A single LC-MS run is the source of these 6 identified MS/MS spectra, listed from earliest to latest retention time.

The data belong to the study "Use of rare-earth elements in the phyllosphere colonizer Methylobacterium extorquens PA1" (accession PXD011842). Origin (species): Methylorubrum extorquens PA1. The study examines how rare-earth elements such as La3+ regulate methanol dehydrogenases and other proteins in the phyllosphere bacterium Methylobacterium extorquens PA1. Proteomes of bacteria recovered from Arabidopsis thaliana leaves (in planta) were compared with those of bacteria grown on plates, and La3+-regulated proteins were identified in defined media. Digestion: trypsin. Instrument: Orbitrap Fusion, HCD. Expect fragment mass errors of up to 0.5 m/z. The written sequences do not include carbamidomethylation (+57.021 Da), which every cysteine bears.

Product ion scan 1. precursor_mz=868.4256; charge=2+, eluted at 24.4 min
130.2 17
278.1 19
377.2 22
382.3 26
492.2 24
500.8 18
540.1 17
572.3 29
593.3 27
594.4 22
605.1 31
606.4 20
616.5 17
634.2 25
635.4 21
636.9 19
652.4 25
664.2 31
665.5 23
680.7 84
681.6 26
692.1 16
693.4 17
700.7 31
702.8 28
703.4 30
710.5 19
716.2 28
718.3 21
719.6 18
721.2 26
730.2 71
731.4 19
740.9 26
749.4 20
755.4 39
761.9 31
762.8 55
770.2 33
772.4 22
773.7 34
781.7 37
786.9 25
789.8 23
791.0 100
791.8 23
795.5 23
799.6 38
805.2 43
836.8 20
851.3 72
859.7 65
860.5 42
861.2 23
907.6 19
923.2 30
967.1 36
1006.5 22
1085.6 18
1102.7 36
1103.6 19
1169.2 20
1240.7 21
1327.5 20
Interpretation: GVGPVSHGSEVHTDVMK
ID confidence: 99%
Calculated mass: 1734.8359 Da
Precursor mass error: +0.4 ppm
Bond coverage: 9 of 16
Annotated peaks:
  130.2 y1-NH3
  278.1 y2
  377.2 y3
  382.3 a5
  492.2 y4
  593.3 y5
  606.4 a7
  616.5 b7-H2O
  634.2 b7
  664.2 y12++
  730.2 y6
  731.4 y6 isotope
  761.9 y14++
  795.5 b16++
  859.7 parent-H2O++
  1006.5 b11
  1085.6 y10-NH3
  1102.7 y10
  1103.6 y10 isotope

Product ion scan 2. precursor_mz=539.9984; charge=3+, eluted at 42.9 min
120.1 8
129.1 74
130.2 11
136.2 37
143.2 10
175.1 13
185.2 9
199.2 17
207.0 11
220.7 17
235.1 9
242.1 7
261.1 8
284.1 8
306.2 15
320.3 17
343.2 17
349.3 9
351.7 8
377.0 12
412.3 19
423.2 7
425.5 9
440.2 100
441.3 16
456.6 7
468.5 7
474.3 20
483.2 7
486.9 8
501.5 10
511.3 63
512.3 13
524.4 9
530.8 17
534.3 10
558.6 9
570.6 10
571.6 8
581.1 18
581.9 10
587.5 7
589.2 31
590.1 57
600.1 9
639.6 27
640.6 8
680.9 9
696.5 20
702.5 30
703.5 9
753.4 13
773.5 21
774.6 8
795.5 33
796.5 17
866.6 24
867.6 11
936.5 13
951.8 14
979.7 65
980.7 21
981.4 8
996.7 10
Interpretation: LIIRPSDALKAPPAR
ID confidence: 99%
Calculated mass: 1616.9726 Da
Precursor mass error: +0.5 ppm
Bond coverage: 9 of 14
Annotated peaks:
  175.1 y1
  199.2 a2
  220.7 y4++
  320.3 y6++
  343.2 y3
  377.0 y7++
  412.3 y8++
  423.2 y4-NH3
  440.2 y4
  441.3 y4 isotope
  468.5 a4
  511.3 y5
  512.3 y5 isotope
  534.3 parent-H2O+++
  581.1 b11-H2O++
  590.1 b11++
  639.6 y6
  640.6 y6 isotope
  696.5 y13++
  753.4 y14++
  795.5 b7
  796.5 b7 isotope
  866.6 b8
  867.6 b8 isotope
  979.7 b9
  980.7 b9 isotope

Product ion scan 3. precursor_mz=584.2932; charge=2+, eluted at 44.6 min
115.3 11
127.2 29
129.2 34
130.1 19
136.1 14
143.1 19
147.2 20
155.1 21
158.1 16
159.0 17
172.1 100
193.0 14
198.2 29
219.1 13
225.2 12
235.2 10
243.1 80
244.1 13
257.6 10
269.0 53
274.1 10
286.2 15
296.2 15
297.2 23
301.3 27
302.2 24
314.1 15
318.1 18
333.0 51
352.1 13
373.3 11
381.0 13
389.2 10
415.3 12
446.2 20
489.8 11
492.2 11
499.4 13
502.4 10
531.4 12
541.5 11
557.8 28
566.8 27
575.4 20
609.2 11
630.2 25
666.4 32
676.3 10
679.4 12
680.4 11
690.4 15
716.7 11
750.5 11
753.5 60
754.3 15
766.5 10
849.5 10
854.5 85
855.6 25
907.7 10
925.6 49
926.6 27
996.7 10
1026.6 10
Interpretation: GNAATSGYLWK
ID confidence: 99%
Calculated mass: 1166.5720 Da
Precursor mass error: -0.2 ppm
Bond coverage: 8 of 10
Annotated peaks:
  129.2 y1-H2O
  136.1 imm. Y
  147.2 y1
  155.1 b2-NH3
  159.0 imm. W
  172.1 b2
  225.2 b3-H2O
  243.1 b3
  286.2 a4
  296.2 b4-H2O
  297.2 b4-NH3
  314.1 b4
  415.3 b5
  446.2 y3
  502.4 b6
  575.4 parent-H2O++
  609.2 y4
  666.4 y5
  753.5 y6
  854.5 y7
  855.6 y7 isotope
  925.6 y8
  926.6 y8 isotope

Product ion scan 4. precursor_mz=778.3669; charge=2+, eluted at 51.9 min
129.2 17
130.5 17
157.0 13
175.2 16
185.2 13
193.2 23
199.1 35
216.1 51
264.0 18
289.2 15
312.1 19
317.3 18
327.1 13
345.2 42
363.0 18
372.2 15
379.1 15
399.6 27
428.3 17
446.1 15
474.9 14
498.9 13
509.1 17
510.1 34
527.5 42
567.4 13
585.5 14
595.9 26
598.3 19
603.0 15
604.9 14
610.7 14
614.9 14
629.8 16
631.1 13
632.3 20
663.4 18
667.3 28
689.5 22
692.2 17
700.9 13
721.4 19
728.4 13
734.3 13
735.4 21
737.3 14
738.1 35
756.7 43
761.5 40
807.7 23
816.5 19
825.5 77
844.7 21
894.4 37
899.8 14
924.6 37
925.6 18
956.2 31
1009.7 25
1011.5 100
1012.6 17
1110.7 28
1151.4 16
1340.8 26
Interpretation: SQETVSVEADFTSR
ID confidence: 99%
Calculated mass: 1554.7162 Da
Precursor mass error: +2.0 ppm
Bond coverage: 9 of 13
Annotated peaks:
  175.2 y1
  199.1 b2-NH3
  216.1 b2
  317.3 a3
  327.1 b3-H2O
  345.2 b3
  363.0 y3
  428.3 b4-H2O
  446.1 b4
  510.1 y4
  527.5 b5-H2O
  632.3 b6
  825.5 y7
  924.6 y8
  925.6 y8 isotope
  1011.5 y9
  1012.6 y9 isotope
  1110.7 y10
  1340.8 y12

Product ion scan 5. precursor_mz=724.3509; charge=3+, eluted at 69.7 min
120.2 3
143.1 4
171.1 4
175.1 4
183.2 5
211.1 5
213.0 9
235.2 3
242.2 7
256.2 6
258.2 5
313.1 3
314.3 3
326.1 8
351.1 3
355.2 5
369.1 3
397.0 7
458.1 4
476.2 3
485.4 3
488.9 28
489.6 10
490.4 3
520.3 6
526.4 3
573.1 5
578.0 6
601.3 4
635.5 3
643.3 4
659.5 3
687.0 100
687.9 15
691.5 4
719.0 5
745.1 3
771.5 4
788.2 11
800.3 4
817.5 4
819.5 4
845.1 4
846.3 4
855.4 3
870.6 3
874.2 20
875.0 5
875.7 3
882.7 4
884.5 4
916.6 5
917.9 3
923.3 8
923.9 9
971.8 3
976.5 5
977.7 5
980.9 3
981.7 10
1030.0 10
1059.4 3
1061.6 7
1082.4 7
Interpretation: LPDVGDSDPLADPFSEAGGRR
ID confidence: 90%
Calculated mass: 2170.0291 Da
Precursor mass error: +0.8 ppm
Bond coverage: 7 of 20
Annotated peaks:
  120.2 imm. F
  175.1 y1
  183.2 a2
  211.1 b2
  213.0 b4++
  326.1 b3
  488.9 y9++
  687.0 y13++
  788.2 y15++
  874.2 y17++
  923.9 y18++
  976.5 y9
  980.9 y19++

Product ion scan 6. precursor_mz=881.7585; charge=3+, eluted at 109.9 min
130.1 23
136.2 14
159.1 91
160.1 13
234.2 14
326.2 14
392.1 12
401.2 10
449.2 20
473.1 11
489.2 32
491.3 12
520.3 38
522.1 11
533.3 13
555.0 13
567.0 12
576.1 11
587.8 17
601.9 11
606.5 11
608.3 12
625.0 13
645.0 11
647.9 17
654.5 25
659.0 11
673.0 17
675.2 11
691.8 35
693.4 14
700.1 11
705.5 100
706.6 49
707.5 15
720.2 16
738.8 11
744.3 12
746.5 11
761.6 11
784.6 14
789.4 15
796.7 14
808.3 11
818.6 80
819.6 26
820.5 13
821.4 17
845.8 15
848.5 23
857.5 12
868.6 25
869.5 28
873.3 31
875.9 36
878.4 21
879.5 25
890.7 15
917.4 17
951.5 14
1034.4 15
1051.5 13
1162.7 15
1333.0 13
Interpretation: NMGSWTFVEPYLDWVLGQAGSASK
ID confidence: 90%
Calculated mass: 2642.2475 Da
Precursor mass error: +2.3 ppm
Bond coverage: 9 of 23
Annotated peaks:
  130.1 y1-NH3
  136.2 imm. Y
  159.1 imm. W
  234.2 y2
  392.1 y4
  449.2 y5
  520.3 y6
  576.1 b5
  705.5 y8
  706.6 y8 isotope
  796.7 y15++
  818.6 y9
  819.6 y9 isotope
  875.9 parent-H2O+++
  917.4 y10
  1034.4 b9-H2O or y19++